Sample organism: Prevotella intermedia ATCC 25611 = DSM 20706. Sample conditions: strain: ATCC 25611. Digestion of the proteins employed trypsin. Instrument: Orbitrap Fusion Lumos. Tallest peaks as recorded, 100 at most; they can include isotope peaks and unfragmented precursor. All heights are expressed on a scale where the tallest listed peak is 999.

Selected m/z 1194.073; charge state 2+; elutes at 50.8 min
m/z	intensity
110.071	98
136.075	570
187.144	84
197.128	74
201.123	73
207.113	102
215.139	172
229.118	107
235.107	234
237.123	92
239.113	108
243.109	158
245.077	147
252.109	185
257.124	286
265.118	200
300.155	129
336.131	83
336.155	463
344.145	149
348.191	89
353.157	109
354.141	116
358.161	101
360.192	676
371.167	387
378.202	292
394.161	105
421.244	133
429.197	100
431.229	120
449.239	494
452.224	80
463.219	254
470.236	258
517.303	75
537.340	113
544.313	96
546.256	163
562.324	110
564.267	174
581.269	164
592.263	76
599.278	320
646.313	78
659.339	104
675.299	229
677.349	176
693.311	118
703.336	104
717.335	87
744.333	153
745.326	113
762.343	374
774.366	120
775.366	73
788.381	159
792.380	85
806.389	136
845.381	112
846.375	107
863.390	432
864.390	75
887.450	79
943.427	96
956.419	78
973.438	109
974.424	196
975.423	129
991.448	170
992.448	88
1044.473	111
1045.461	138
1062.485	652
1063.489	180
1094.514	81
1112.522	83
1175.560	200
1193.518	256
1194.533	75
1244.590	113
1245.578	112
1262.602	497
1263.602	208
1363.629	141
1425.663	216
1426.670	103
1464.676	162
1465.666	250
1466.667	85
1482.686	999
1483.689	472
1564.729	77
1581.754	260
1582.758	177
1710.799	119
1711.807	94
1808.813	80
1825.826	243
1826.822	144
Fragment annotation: y2 +HT (257.12), y3 +N (371.17), y4 +V (470.24), y5 +E (599.28), y6 +Y (762.34), y7 +T (863.39), y8 +Q (991.45), y9 +A (1062.49), y10 +I (1175.56), y11 +S (1262.60), y12 +Y (1425.66), y13 +G (1482.69), y14 +V (1581.75), y15 +E (1710.80), y16 +D (1825.83), b2 +LT (215.14), b3 +Y (378.20), b4 +A (449.24), b5 +L (562.32), b6 +D (677.35), b7 +E (806.39), y2-H2O (239.11), y3-H2O (353.16), y3-NH3 (354.14), y4-H2O (452.22), y5-H2O (581.27), y6-H2O (744.33), y7-H2O (845.38), y8-H2O (973.44), y8-NH3 (974.42), y9-H2O (1044.47), y9-NH3 (1045.46), y11-H2O (1244.59), y11-NH3 (1245.58), y13-H2O (1464.68), y13-NH3 (1465.67), y14-NH3 (1564.73), b2-H2O (197.13), b3-H2O (360.19), b4-H2O (431.23), b5-H2O (544.31), b6-H2O (659.34), b7-H2O (788.38), b8-H2O (887.45), a2 (187.14), a4 (421.24), int(SI) (201.12), int(YA-CO) (207.11), int(LD) (229.12), int(YA) (235.11), int(TY-CO) (237.12), int(DE) (245.08), int(NH) (252.11), int(TY) (265.12), int(ALD) (300.16), int(TYA) (336.16), int(DEV) (344.15), int(YAL) (348.19), int(LDE) (358.16), int(TYE) (394.16), int(ALDE) (429.20), int(YALD) (463.22), imm. H (110.07), imm. Y (136.08), y7 13C (864.39), y8-NH3 13C (975.42), y8 13C (992.45), y9 13C (1063.49), y11 13C (1263.60), y12 13C (1426.67), y13-NH3 13C (1466.67), y13 13C (1483.69), y14 13C (1582.76), y15 13C (1711.81), y16 13C (1826.82)
Assignment: LTYALDEVGYSIAQTYEVNHT
Conf.: 0.99
Lower-ranked matches: none
Modified residues: none
Calculated monoisotopic mass: 2386.1329 Da
Explained intensity: 84%
Peptide ends: one end was not made by the enzyme